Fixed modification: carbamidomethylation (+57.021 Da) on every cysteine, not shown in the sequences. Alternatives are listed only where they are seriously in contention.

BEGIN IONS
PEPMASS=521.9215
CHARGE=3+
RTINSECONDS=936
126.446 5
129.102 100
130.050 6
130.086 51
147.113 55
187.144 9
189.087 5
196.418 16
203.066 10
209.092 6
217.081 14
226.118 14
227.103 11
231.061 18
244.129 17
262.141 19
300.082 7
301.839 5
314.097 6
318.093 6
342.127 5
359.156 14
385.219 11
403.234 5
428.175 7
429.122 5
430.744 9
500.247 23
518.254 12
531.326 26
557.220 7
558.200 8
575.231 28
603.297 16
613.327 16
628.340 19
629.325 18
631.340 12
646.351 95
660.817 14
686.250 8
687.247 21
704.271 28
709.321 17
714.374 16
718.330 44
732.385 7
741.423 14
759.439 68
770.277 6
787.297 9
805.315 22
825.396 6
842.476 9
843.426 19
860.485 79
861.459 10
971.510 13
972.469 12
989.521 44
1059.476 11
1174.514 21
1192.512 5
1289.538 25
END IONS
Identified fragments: y1+ +K at 147.113; y2+ +D at 262.141; y4+ +RL at 531.326; y5+ +D at 646.351; y6+ +L at 759.439; y7+ +T at 860.485; y7++ at 430.744; y8+ +E at 989.521; y10++ +SE at 603.297; y11++ +D at 660.817; y12++ +D at 718.330; b2+ +KD at 244.129; b3+ +D at 359.156; b5+ +SE at 575.231; b6+ +E at 704.271; b7+ +T at 805.315; b12++ at 709.321; y1-H2O+ at 129.102; y1-NH3+ at 130.086; y5-H2O+ at 628.340; y5-NH3+ at 629.325; y6-H2O+ at 741.423; y7-H2O+ at 842.476; y8-H2O+ at 971.510; b2-H2O+ at 226.118; b2-NH3+ at 227.103; b3-NH3+ at 342.127; b4-H2O+ at 428.175; b5-H2O+ at 557.220; b5-NH3+ at 558.200; b6-NH3+ at 687.247; internal-SE-CO at 189.087; internal-DS at 203.066; internal-SE at 217.081; internal-DD at 231.061; internal-DDS-H2O at 300.082; internal-DDS at 318.093; internal-LDR at 385.219; internal-DRLD at 500.247
Best hit: KDDSEETLDRLDK
Estimated probability: 99%
PTMs: none
Formula: C63H106N18O28
Error: +0.2 ppm
Bond coverage: 10 of 12
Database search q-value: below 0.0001
Species: Sordaria macrospora
Neutral mass: 1562.743 Da
Stretches of unproven order: S4-E5, R10-L11

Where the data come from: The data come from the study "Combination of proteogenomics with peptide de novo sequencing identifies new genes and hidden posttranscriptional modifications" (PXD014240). The biological source of the sample is Sordaria macrospora. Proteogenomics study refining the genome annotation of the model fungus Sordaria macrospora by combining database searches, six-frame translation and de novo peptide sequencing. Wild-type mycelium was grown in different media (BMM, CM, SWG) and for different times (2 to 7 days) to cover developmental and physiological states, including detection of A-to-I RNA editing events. The protease used was trypsin.